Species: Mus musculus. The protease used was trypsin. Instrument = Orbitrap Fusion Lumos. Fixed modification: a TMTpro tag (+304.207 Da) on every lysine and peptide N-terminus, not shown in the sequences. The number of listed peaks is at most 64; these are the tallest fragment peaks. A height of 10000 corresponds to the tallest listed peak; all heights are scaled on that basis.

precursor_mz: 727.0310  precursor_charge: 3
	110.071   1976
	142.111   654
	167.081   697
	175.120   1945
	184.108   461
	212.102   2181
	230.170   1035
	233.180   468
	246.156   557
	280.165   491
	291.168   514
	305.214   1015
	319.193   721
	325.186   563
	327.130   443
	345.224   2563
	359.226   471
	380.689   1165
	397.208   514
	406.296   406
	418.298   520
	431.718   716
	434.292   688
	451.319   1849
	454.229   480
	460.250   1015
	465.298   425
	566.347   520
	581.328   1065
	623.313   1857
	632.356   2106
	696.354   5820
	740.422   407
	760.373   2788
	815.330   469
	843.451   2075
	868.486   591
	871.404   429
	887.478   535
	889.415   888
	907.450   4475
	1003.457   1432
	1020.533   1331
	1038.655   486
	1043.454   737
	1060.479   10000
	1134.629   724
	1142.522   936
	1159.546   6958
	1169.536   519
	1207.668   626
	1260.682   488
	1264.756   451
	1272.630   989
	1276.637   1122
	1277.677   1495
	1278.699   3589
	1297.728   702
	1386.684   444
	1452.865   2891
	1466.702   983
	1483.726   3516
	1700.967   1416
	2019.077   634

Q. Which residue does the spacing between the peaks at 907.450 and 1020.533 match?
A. The gap is 113.083, which matches leucine or isoleucine (L/I), residue mass 113.084.

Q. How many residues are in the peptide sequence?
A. Peptide length = 16 residues.

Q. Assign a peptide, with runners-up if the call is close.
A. IM(diox)DPNIVGNEHYDVAR
Reliability: probable, 90%

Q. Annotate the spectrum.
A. 1060.479 y9, 1159.546 y10, 696.354 b3, 907.450 b5, 1483.726 y13, 760.373 y6, 345.224 y3, 212.102 int PN, 110.071 imm. H, 175.120 y1, 623.313 y5, 1003.457 y8, 1020.533 b6, 380.689 y6++, 581.328 b2, 305.214 intact tag, 460.250 y4, 1272.630 y11, 1466.702 y13-NH3, 1142.522 y10-NH3, 889.415 y7, 1043.454 y9-NH3, 325.186 int PNI, 246.156 y2, 418.298 b1, 184.108 int PN-CO, 1386.684 y12, 327.130 int DPN, 871.404 y7-H2O

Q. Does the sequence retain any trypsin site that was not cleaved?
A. None were missed.

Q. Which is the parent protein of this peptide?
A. ATP synthase F(1) complex catalytic subunit beta, mitochondrial (Atp5f1b, P56480), residues 407 to 422.